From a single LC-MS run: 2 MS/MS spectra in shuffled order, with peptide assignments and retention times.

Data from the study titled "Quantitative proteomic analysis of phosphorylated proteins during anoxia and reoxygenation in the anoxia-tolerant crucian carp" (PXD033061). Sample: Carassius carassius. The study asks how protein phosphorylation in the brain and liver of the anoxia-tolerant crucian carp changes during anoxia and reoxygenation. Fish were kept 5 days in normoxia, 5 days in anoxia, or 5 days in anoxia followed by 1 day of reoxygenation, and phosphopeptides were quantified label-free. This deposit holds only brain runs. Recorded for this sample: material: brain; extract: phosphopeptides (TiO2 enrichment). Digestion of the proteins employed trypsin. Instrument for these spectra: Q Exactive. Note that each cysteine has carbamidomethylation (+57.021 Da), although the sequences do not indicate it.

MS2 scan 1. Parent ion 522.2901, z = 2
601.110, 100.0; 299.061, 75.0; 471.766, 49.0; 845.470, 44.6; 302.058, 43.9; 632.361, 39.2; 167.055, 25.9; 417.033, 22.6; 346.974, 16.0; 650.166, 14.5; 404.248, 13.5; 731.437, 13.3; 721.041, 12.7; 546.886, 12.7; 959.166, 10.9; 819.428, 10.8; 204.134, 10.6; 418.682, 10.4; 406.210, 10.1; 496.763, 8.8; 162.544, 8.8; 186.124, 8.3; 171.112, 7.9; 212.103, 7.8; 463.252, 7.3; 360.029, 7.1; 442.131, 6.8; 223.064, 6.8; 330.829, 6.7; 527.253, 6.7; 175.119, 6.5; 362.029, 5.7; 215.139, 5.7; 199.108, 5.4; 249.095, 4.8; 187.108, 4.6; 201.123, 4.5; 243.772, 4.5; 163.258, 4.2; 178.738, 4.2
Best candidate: TPNVDISLGK
P(correct): 0.99
Close rivals: none
Annotated peaks:
601.110, 100.0 <unknown>; 299.061, 75.0 <unknown>; 471.766, 49.0 <y9++>; 845.470, 44.6 <y8>; 302.058, 43.9 <unknown>; 632.361, 39.2 <y6>; 167.055, 25.9 <unknown>; 417.033, 22.6 <unknown>; 346.974, 16.0 <unknown>; 650.166, 14.5 <unknown>; 404.248, 13.5 <y4>; 731.437, 13.3 <y7>; 721.041, 12.7 <unknown>; 546.886, 12.7 <unknown>; 959.166, 10.9 <unknown>; 819.428, 10.8 <unknown>; 204.134, 10.6 <y2>; 418.682, 10.4 <unknown>; 406.210, 10.1 <unknown>; 496.763, 8.8 <unknown>; 162.544, 8.8 <unknown>; 186.124, 8.3 <y2-H2O>; 171.112, 7.9 <a2>; 212.103, 7.8 <unknown>; 463.252, 7.3 <y9-NH3++>; 360.029, 7.1 <unknown>; 442.131, 6.8 <unknown>; 223.064, 6.8 <unknown>; 330.829, 6.7 <unknown>; 527.253, 6.7 <b5>; 175.119, 6.5 <unknown>; 362.029, 5.7 <unknown>; 215.139, 5.7 <unknown>; 199.108, 5.4 <b2>; 249.095, 4.8 <unknown>; 187.108, 4.6 <y2-NH3>; 201.123, 4.5 <unknown>; 243.772, 4.5 <unknown>; 163.258, 4.2 <unknown>; 178.738, 4.2 <unknown>
Recorded at 56.0 min

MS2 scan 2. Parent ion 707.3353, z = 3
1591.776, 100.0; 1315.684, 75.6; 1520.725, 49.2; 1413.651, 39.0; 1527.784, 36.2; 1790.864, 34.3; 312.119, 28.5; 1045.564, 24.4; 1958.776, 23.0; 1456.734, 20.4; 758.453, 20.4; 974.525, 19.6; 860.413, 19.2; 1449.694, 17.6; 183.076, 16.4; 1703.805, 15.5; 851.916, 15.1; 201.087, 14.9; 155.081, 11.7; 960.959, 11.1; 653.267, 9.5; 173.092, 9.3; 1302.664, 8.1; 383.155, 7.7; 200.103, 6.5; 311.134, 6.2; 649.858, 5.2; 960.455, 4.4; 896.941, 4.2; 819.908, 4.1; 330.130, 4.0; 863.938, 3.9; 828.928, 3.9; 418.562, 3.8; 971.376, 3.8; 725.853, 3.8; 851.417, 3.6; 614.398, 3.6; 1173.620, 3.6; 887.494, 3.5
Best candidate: EAEAQAAM[Oxidation]EQASEGSLTRPK
P(correct): 0.99
Close rivals: none
Annotated peaks:
1591.776, 100.0 <y15>; 1315.684, 75.6 <unknown>; 1520.725, 49.2 <y14>; 1413.651, 39.0 <unknown>; 1527.784, 36.2 <unknown>; 1790.864, 34.3 <y17>; 312.119, 28.5 <b3-H2O>; 1045.564, 24.4 <y10>; 1958.776, 23.0 <unknown>; 1456.734, 20.4 <y14-CH4SO>; 758.453, 20.4 <y7>; 974.525, 19.6 <y9>; 860.413, 19.2 <y16++>; 1449.694, 17.6 <y13>; 183.076, 16.4 <b2-H2O>; 1703.805, 15.5 <unknown>; 851.916, 15.1 <y16-NH3++>; 201.087, 14.9 <b2>; 155.081, 11.7 <unknown>; 960.959, 11.1 <unknown>; 653.267, 9.5 <unknown>; 173.092, 9.3 <a2>; 1302.664, 8.1 <y12>; 383.155, 7.7 <b4-H2O>; 200.103, 6.5 <int. AQ>; 311.134, 6.2 <unknown>; 649.858, 5.2 <unknown>; 960.455, 4.4 <y18++>; 896.941, 4.2 <unknown>; 819.908, 4.1 <unknown>; 330.130, 4.0 <b3>; 863.938, 3.9 <unknown>; 828.928, 3.9 <unknown>; 418.562, 3.8 <unknown>; 971.376, 3.8 <unknown>; 725.853, 3.8 <unknown>; 851.417, 3.6 <y16-H2O++>; 614.398, 3.6 <y5>; 1173.620, 3.6 <y11>; 887.494, 3.5 <y8>
Recorded at 28.8 min